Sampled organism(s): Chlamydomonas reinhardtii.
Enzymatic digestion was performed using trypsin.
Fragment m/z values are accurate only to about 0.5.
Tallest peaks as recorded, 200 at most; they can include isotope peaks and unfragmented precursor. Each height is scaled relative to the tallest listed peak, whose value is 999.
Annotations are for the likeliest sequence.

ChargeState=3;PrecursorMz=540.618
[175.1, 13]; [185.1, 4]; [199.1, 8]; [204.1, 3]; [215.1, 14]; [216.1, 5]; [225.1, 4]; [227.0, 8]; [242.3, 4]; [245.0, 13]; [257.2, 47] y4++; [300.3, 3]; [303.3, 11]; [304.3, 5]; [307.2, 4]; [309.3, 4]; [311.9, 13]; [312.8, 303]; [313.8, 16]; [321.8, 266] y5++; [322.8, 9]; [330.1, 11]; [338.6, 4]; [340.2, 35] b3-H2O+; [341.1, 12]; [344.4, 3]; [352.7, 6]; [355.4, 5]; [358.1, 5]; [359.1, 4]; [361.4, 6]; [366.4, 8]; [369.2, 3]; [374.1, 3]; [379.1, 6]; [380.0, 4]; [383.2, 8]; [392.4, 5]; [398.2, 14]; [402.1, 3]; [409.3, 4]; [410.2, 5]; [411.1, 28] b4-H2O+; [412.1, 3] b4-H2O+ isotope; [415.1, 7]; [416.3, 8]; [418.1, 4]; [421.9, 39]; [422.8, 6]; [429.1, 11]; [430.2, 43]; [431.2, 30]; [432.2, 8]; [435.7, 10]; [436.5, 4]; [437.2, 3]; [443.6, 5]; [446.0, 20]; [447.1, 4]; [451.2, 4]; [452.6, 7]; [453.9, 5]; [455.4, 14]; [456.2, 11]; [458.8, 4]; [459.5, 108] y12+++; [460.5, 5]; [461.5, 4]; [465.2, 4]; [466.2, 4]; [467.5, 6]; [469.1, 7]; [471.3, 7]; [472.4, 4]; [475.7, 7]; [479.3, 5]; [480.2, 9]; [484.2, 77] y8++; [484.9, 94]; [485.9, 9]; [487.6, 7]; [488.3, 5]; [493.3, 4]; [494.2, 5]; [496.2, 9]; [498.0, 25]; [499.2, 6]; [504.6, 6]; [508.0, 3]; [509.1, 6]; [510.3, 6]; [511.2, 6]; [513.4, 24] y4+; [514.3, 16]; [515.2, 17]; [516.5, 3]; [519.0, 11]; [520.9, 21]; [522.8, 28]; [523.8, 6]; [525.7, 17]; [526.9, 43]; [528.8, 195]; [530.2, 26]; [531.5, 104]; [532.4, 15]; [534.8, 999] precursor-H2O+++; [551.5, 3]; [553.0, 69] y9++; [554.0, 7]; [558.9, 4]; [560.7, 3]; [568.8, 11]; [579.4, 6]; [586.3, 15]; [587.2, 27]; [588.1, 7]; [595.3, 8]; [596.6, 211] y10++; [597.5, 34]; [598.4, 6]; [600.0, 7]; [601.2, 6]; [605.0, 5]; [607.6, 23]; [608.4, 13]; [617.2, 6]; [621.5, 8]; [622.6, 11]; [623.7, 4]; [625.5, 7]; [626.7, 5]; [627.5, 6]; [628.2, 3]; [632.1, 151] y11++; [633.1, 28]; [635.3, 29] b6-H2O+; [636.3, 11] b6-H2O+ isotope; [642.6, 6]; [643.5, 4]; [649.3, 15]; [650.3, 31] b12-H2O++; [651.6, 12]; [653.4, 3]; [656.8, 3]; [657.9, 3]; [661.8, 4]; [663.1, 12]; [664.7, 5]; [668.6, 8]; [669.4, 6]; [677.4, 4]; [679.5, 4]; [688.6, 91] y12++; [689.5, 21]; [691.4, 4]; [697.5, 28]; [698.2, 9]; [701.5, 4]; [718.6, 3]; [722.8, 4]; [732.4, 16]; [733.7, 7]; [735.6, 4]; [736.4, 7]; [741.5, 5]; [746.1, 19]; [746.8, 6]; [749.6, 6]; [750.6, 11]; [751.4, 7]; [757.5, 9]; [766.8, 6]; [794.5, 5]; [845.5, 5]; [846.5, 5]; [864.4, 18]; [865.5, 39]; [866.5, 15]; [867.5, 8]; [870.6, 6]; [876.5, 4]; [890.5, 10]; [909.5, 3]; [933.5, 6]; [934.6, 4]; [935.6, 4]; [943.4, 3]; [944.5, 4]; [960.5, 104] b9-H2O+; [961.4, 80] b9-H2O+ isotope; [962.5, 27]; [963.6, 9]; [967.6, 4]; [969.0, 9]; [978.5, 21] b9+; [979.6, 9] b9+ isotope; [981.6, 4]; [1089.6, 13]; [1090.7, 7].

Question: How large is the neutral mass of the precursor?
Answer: 1618.832 Da, where the mass equals 3 times (m/z − 1.00728).

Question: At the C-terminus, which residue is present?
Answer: Arginine, written R.

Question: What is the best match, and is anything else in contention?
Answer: EDLASHPLDEPLKR (99%)

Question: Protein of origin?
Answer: Uncharacterized protein (CHLRE_01g038850v5, A0A2K3E781), residues 250 to 263.

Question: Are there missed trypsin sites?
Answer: Number missed: 1, directly after K13.